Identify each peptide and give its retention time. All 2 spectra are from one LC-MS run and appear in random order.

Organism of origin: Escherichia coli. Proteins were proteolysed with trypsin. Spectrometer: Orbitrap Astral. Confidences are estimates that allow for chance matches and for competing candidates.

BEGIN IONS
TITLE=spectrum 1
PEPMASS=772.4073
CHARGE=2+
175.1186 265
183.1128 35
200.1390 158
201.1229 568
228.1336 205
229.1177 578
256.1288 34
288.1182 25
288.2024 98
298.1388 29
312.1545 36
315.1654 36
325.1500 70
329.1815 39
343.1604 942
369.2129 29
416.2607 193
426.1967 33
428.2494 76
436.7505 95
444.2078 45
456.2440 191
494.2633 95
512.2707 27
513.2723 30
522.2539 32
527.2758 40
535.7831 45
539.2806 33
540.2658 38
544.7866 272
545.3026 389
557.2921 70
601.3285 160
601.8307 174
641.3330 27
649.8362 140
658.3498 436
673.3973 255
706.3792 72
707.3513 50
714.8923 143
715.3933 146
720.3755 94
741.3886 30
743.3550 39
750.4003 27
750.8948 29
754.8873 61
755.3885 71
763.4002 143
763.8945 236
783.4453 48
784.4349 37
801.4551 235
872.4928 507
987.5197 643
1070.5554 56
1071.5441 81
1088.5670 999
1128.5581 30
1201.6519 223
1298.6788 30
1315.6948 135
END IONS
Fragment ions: 1088.5670 y9, 343.1604 b3, 987.5197 y8, 229.1177 b2, 201.1229 a2, 872.4928 y7, 658.3498 y11++, 545.3026 y4, 544.7866 y9++, 175.1186 y1, 673.3973 y5, 763.8945 parent-NH3++, 801.4551 y6, 1201.6519 y10, 228.1336 LN internal, 416.2607 y3, 456.2440 b4, 601.8307 y10++ 13C, 601.3285 y10++, 200.1390 LN-CO internal, 715.3933 y12++ 13C, 763.4002 parent-H2O++, 714.8923 y12++, 649.8362 y11-NH3++, 1315.6948 y11, 288.2024 y2, 436.7505 y7++, 494.2633 y8++, 1071.5441 y9-NH3, 428.2494 a4, 706.3792 y12-NH3++, 557.2921 b5, 325.1500 b3-H2O, 1070.5554 y9-H2O, 535.7831 y9-H2O++, 444.2078 NLTD internal, 329.1815 NLT internal, 743.3550 b7, 540.2658 b5-NH3, 784.4349 y6-NH3, 315.1654 a3, 539.2806 b5-H2O, 1128.5581 b10, 288.1182 TDA internal
Candidate peptides:
- DLNLTDAQKQ(+0.98)QIR (98%)
Recorded at 18.9 min

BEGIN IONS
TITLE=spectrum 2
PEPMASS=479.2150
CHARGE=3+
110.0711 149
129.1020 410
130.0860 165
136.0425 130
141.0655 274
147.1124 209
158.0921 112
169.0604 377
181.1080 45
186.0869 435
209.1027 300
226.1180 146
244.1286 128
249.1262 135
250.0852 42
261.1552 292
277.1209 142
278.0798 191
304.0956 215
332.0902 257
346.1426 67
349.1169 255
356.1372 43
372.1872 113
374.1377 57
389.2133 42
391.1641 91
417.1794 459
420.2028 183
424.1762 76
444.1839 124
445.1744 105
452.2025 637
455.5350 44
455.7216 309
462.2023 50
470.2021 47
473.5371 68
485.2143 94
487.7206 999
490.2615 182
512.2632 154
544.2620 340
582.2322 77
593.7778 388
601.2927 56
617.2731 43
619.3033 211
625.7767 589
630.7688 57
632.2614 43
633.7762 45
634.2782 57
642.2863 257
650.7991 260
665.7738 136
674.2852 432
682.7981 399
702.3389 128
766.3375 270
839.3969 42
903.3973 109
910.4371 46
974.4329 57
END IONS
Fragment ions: 487.7206 y8++, 452.2025 y7++, 625.7767 y10++, 186.0869 b2, 674.2852 y11-NH3++, 129.1020 y1-H2O, 682.7981 y11++, 593.7778 y10-CH4SO++, 169.0604 b2-NH3, 544.2620 y9++, 455.7216 y8-CH4SO++, 209.1027 AH internal, 261.1552 y2, 766.3375 y6, 650.7991 y11-CH4SO++, 332.0902 b3-NH3, 349.1169 b3, 619.3033 y5, 147.1124 y1, 278.0798 NM(+31.99) internal, 420.2028 y7-CH4SO++, 490.2615 y4, 130.0860 y1-NH3, 512.2632 y9-CH4SO++, 110.0711 imm. H, 277.1209 M(+31.99)L internal, 249.1262 M(+31.99)L-CO internal, 702.3389 y6-CH4SO, 244.1286 y2-NH3, 372.1872 y3-NH3, 158.0921 a2, 903.3973 y7, 445.1744 b4-NH3, 485.2143 M(+31.99)LAH internal, 391.1641 NM(+31.99)L internal, 473.5371 parent-NH3+++, 974.4329 y8, 601.2927 y5-H2O, 462.2023 b4, 910.4371 y8-CH4SO, 181.1080 AH-CO internal, 455.5350 y11+++, 356.1372 AHM(+15.99) internal, 389.2133 y3, 839.3969 y7-CH4SO, 250.0852 NM(+31.99)-CO internal
Candidate peptides:
- ANM(+31.99)LAHM(+15.99)ETQNK (90%)
Recorded at 8.0 min